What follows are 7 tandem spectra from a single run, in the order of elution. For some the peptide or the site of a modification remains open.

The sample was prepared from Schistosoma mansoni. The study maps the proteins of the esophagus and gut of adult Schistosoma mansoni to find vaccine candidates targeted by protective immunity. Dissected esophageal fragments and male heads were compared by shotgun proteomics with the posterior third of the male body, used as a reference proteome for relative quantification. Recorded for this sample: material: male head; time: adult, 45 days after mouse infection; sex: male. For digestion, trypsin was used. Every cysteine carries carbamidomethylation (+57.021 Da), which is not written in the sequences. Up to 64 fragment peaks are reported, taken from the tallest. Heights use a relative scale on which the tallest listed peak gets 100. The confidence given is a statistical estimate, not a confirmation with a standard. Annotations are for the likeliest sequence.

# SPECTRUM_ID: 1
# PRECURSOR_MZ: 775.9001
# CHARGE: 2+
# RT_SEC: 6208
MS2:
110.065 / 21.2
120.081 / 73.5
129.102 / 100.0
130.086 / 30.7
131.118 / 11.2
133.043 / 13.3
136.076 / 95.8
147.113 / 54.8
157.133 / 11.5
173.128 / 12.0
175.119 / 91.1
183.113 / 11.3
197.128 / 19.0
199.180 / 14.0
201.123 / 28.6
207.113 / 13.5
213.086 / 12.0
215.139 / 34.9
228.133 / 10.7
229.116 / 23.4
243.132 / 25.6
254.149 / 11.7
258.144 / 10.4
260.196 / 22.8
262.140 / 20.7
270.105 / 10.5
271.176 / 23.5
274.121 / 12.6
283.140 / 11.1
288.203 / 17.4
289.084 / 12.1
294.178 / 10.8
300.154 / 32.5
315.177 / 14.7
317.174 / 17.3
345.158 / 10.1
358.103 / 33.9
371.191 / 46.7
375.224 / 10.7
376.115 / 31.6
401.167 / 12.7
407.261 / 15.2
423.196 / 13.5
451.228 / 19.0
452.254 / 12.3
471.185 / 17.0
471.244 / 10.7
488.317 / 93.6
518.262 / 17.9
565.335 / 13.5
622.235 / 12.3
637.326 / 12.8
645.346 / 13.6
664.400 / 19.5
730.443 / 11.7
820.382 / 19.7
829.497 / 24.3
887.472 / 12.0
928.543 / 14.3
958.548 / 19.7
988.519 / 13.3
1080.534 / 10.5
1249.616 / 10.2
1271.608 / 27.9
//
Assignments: none
Peptide matches: no confident match
Measured neutral mass: 1549.786 Da

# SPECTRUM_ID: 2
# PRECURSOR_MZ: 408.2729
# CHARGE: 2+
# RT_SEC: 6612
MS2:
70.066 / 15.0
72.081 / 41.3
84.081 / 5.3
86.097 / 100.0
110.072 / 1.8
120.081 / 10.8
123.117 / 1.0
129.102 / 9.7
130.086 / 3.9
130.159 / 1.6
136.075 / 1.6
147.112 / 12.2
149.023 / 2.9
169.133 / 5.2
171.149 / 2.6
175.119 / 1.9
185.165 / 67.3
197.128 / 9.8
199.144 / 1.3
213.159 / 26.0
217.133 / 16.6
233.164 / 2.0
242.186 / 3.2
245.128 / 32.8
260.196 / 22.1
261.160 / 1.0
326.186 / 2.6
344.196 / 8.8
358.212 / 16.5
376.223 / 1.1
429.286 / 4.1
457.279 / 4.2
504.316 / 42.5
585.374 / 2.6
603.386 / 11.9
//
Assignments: P immonium (70.066); V immonium (72.081); K-17 immonium (84.081); L/I immonium (86.097); F immonium (120.081); y1-18 (129.102); y1-17 (130.086); y1 (147.112); VP-28 internal (169.133); VV-28 internal (171.149); a2 (185.165); VP internal (197.128); VV internal (199.144); b2 (213.159); PF-28 internal (217.133); FL-28 internal (233.164); y2-18 (242.186); PF internal (245.128); y2 (260.196); FL internal (261.160); VPF internal (344.196); PFL internal (358.212); VPFL internal (457.279); y4 (504.316); y5 (603.386)
Peptide matches:
* LVVPFLK	60%
Measured neutral mass: 814.531 Da

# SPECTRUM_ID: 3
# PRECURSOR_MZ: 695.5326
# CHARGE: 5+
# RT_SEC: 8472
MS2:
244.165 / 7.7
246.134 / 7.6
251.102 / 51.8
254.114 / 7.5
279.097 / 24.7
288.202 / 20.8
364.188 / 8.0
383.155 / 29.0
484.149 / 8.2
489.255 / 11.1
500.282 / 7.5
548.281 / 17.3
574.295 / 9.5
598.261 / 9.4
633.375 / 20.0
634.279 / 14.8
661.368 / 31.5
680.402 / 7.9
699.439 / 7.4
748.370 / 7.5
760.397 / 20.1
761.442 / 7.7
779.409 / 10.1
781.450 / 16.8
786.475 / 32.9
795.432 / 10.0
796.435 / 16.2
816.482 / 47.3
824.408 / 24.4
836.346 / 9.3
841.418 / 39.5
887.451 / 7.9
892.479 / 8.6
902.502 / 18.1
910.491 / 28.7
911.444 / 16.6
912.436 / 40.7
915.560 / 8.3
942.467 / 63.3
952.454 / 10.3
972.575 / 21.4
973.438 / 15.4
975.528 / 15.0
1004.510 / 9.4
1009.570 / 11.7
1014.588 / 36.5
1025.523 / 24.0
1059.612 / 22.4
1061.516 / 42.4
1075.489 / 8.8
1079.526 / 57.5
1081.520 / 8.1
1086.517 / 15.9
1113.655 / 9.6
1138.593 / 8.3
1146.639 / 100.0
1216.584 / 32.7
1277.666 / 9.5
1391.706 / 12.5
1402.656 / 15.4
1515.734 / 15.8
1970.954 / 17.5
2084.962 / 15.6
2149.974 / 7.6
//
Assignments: none
Peptide matches: not identified
Measured neutral mass: 3472.627 Da

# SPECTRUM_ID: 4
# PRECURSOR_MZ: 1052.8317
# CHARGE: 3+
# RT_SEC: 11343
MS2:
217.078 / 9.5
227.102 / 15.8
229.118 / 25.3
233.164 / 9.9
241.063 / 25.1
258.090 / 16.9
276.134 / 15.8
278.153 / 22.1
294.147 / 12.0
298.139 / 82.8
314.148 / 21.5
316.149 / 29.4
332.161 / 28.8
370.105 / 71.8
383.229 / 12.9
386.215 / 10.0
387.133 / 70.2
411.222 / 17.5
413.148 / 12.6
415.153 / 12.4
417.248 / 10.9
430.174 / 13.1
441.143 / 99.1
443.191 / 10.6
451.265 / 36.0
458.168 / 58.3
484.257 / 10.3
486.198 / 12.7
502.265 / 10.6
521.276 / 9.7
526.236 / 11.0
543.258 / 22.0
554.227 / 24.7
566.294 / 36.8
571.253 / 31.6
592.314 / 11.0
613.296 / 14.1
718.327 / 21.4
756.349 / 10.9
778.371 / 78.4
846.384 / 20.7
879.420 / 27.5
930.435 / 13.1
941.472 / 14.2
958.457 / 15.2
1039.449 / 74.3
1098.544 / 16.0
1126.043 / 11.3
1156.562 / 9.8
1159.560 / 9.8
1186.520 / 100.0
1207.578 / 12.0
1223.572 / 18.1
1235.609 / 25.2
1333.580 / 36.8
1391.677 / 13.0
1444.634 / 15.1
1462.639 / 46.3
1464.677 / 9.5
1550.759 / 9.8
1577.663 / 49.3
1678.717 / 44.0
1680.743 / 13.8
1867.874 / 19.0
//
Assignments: none
Peptide matches: none found
Measured neutral mass: 3155.473 Da

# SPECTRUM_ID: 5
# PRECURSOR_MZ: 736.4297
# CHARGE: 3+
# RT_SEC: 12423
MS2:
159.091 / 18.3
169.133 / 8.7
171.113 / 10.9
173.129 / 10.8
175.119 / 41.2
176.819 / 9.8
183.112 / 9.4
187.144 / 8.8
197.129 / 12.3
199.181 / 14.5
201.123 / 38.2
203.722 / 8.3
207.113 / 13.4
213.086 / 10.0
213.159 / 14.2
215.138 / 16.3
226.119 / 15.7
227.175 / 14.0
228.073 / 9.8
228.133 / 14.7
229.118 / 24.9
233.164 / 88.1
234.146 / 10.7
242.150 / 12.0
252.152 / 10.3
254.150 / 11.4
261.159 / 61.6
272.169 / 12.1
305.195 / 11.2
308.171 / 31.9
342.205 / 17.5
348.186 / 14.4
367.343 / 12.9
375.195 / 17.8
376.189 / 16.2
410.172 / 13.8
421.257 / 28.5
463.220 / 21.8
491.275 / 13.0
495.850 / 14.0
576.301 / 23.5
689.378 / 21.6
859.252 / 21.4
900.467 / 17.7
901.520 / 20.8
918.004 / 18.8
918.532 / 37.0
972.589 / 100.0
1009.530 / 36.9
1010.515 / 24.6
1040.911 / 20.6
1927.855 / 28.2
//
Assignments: b2 (171.113); b3 (308.171); b4 (421.257); y5 (491.275); b9 (972.589); y9 (1009.530)
Peptide matches:
* AVHLPILLDLIYQNLSSGIK	75%
Measured neutral mass: 2206.267 Da

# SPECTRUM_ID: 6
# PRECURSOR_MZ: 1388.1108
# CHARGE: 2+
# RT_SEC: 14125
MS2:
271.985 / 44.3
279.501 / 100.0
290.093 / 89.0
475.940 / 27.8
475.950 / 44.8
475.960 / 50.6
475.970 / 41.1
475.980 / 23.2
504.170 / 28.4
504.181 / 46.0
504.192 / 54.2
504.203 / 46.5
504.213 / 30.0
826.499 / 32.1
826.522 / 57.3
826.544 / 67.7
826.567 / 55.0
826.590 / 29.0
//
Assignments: none
Peptide matches: unknown
Measured neutral mass: 2774.207 Da

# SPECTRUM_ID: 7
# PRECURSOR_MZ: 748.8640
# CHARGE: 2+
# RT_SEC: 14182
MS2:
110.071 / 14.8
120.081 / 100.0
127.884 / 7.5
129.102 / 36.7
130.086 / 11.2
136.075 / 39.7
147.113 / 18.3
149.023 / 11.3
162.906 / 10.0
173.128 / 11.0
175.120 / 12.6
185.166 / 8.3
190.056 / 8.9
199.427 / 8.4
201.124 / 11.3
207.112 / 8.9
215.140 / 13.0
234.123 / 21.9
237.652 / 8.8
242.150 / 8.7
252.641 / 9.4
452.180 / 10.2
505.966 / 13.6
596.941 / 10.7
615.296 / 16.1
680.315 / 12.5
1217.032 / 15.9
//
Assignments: none
Peptide matches: unassigned
Measured neutral mass: 1495.713 Da